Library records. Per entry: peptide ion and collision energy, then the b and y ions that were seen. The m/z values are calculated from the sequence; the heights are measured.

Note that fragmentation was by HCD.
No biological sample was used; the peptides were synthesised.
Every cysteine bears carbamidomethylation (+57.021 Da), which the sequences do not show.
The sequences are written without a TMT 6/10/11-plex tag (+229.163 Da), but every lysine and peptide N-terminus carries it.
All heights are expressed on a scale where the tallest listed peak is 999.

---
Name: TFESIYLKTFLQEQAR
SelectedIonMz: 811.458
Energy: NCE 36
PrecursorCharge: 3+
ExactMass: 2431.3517
x: [1462.858, 1349.774, 1129.627, 1094.109, 1083.592, 1051.578, 1030.079, 992.516, 978.044, 970.508, 965.558, 913.522, 901.529, 891.468, 844.987, 813.464, 807.445, 771.453, 744.400, 731.933, 720.929, 694.361, 675.391, 631.316, 607.329, 503.257, 478.286, 374.215, 331.218, 246.156, 175.119]
int: [200, 250, 450, 250, 200, 500, 350, 699, 250, 500, 450, 400, 350, 450, 450, 400, 699, 549, 300, 200, 699, 599, 200, 200, 450, 150, 200, 549, 400, 100, 999]
label: ["y10", "y9", "b15^2+", "b14^2+", "b7", "y15^2+", "b13^2+", "y8", "y14^2+", "b6", "b12^2+", "y13^2+", "b11^2+", "y7", "b10^2+", "y11^2+", "b5", "b9^2+", "y6", "y10^2+", "b8^2+", "b4", "y9^2+", "y5", "b3", "y4", "b2", "y3", "b1", "y2", "y1"]

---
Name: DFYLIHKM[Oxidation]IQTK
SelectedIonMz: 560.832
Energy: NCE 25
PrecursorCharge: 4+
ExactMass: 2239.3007
x: [882.500, 881.497, 865.501, 768.413, 761.928, 736.955, 718.466, 680.413, 655.329, 632.711, 622.351, 611.883, 605.382, 588.669, 545.983, 509.782, 508.288, 491.639, 477.323, 459.276, 453.944, 376.276]
int: [300, 799, 300, 799, 100, 100, 300, 999, 400, 100, 100, 999, 799, 599, 899, 500, 699, 100, 500, 899, 799, 200]
label: ["b10^2+", "b5", "y5", "b4", "b8^2+", "y8^2+", "y4", "y7^2+", "b3", "y11^3+", "b11^3+", "y6^2+", "y3", "b10^3+", "b9^3+", "b6^2+", "b8^3+", "y8^3+", "y2", "b7^3+", "y7^3+", "y1"]

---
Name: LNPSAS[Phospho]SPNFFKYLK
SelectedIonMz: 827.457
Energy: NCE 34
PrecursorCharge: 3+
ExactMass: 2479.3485
x: [1156.749, 1069.558, 1053.047, 1012.537, 1009.681, 884.976, 801.476, 757.960, 712.419, 709.434, 652.423, 641.382, 578.878, 554.350, 505.344, 489.360, 457.297, 376.276, 343.254]
int: [10, 20, 10, 50, 30, 10, 999, 230, 40, 20, 190, 40, 90, 20, 60, 80, 380, 190, 390]
label: ["y5", "y14^2+", "b14^2+", "y13^2+", "y4", "y10^2+", "y9^2+", "y8^2+", "b5", "y7^2+", "y3", "b4", "y5^2+", "b3", "y4^2+", "y2", "b2", "y1", "b1"]

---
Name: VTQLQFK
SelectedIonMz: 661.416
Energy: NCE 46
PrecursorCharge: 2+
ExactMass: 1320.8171
x: [993.593, 946.556, 892.545, 799.488, 764.487, 671.429, 651.403, 558.345, 523.344, 430.286, 376.276, 329.239]
int: [80, 20, 40, 180, 160, 330, 250, 999, 549, 629, 639, 979]
label: ["y6", "b6", "y5", "b5", "y4", "b4", "y3", "b3", "y2", "b2", "y1", "b1"]

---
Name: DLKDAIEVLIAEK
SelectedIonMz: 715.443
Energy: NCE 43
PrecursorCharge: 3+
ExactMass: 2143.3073
x: [1455.882, 1342.798, 1243.730, 1214.756, 1143.719, 1114.687, 1030.635, 1001.603, 930.566, 901.592, 900.566, 815.539, 802.524, 784.987, 728.445, 689.440, 671.903, 622.369, 576.355, 557.847, 505.318, 501.305, 465.787, 458.281, 408.273, 376.276, 345.197]
int: [20, 40, 100, 20, 10, 50, 50, 80, 120, 60, 30, 20, 150, 10, 100, 250, 290, 999, 430, 290, 200, 390, 899, 50, 30, 340, 150]
label: ["b9", "b8", "b7", "y9", "y8", "b6", "y7", "b5", "b4", "y6", "y12^2+", "b3", "y5", "b10^2+", "b9^2+", "y4", "b8^2+", "b7^2+", "y3", "b6^2+", "y2", "b5^2+", "b4^2+", "b2", "b3^2+", "y1", "b1"]

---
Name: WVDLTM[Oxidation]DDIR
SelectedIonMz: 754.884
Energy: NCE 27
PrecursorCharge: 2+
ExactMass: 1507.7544
x: [1334.650, 1221.566, 1106.539, 1093.519, 994.451, 991.512, 879.424, 844.477, 743.429, 630.345, 515.318, 416.250, 403.230, 288.203, 175.119]
int: [30, 410, 70, 50, 40, 10, 150, 50, 60, 290, 80, 100, 130, 999, 90]
label: ["b9", "b8", "b7", "y9", "y8", "b6", "y7", "b5", "b4", "b3", "b2", "b1", "y3", "y2", "y1"]

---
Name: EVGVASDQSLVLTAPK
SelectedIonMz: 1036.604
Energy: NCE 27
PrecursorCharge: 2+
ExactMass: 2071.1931
x: [1614.926, 1599.879, 1528.842, 1458.837, 1427.794, 1387.799, 1314.710, 1300.767, 1215.642, 1185.740, 1102.558, 1057.682, 1015.526, 887.467, 857.566, 772.440, 758.497, 685.408, 645.413, 614.371, 544.366, 515.303, 473.328, 458.281, 376.276, 359.213]
int: [30, 80, 70, 60, 80, 40, 140, 20, 100, 120, 50, 50, 70, 260, 100, 50, 230, 140, 230, 170, 270, 60, 999, 140, 40, 120]
label: ["y14", "b14", "b13", "y12", "b12", "y11", "b11", "y10", "b10", "y9", "b9", "y8", "b8", "b7", "y6", "b6", "y5", "b5", "y4", "b4", "y3", "b3", "y2", "b2", "y1", "b1"]